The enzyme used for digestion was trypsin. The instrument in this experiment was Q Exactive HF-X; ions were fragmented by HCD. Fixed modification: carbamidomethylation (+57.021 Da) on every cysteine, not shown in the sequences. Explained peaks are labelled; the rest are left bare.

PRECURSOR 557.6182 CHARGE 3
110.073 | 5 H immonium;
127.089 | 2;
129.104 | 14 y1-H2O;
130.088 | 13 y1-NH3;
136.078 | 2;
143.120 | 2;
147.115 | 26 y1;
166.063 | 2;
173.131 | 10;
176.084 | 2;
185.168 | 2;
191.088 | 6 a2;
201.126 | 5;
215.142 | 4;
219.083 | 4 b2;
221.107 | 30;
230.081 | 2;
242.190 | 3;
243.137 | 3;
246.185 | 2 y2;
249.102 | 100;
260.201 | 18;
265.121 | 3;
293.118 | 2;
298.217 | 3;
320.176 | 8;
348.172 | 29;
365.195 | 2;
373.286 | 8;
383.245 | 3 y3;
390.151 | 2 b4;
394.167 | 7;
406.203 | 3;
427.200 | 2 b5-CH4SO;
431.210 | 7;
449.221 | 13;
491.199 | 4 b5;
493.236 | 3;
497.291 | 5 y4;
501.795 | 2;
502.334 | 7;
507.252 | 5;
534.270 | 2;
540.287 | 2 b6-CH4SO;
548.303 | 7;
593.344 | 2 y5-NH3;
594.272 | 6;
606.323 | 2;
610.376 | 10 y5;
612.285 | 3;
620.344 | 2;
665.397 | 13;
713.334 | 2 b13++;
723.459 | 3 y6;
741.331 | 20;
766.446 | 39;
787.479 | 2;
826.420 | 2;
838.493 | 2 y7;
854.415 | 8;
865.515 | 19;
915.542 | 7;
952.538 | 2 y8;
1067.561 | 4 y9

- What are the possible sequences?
  M[Oxidation]AGNTLDNDILNHVK (almost certain)